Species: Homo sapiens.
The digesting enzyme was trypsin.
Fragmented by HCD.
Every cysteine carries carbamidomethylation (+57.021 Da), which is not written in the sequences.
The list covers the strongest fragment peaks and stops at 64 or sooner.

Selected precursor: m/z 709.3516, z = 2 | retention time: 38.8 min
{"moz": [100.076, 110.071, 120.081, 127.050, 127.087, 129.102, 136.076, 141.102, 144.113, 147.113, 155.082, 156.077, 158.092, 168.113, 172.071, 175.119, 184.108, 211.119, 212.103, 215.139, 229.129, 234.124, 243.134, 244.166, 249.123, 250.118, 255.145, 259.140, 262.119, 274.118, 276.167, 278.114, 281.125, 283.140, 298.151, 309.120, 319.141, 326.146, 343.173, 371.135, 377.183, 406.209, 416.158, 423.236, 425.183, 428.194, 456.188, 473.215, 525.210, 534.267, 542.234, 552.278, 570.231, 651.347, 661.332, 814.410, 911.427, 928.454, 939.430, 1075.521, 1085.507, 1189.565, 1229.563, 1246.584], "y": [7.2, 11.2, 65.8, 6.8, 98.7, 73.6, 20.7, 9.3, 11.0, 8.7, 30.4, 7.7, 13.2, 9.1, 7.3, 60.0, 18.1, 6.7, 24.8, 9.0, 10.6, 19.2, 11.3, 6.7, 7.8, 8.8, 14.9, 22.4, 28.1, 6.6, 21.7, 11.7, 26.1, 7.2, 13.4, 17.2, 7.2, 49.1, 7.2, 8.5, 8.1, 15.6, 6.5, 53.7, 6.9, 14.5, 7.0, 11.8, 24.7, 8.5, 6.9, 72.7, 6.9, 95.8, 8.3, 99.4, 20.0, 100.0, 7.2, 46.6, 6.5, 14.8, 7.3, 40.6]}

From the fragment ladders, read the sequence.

The precursor is at m/z 709.3516, its charge is 2+, and its neutral mass is 1416.689 Da.

y fragments, read from the C-terminus, starting with one water and one proton (19.018):
y1 175.119: +156.101 = R
y2 276.167: +101.048 = T
y3 423.236: +147.069 = F
y4 552.278: +129.042 = E
y5 651.347: +99.069 = V
y6 814.410: +163.063 = Y
y7 928.454: +114.044 = N
y8 1075.521: +147.067 = F
y9 1189.565: +114.044 = N
y10 1246.584: +57.019 = G
From the last y ion to the whole peptide (MH+): 171.11 = K with the terminal +43.01

b ions read from the N-terminal end; the starting point is a proton (1.007):
b2 229.129: +228.122 = a gap consistent with D + L/I, or E + V
b3 343.173: +114.044 = N

The peptide in the match is (carb)-KGNFNYVEFTR, at 1416.679 Da by calculation.

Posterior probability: 0.99
What each peak is: 120.08 (Imm-F), 136.08 (Imm-Y), 144.11 (a1), 158.09 (y1-NH3), 172.07 (int(GN)), 175.12 (y1), 211.12 (b2-H2O), 212.10 (b2-NH3), 229.13 (b2), 234.12 (int(NF-CO)), 249.12 (int(FT)), 250.12 (int(NY-CO)), 259.14 (y2-NH3), 262.12 (int(NF)), 276.17 (y2), 278.11 (int(NY)), 319.14 (int(GNF)), 326.15 (b3-NH3), 343.17 (b3), 377.18 (int(NYV)), 406.21 (y3-NH3), 423.24 (y3), 425.18 (int(FNY)), 473.22 (b4-NH3), 534.27 (y4-H2O), 552.28 (y4), 651.35 (y5), 814.41 (y6), 911.43 (y7-NH3), 928.45 (y7), 1075.52 (y8), 1189.57 (y9), 1229.56 (y10-NH3), 1246.58 (y10)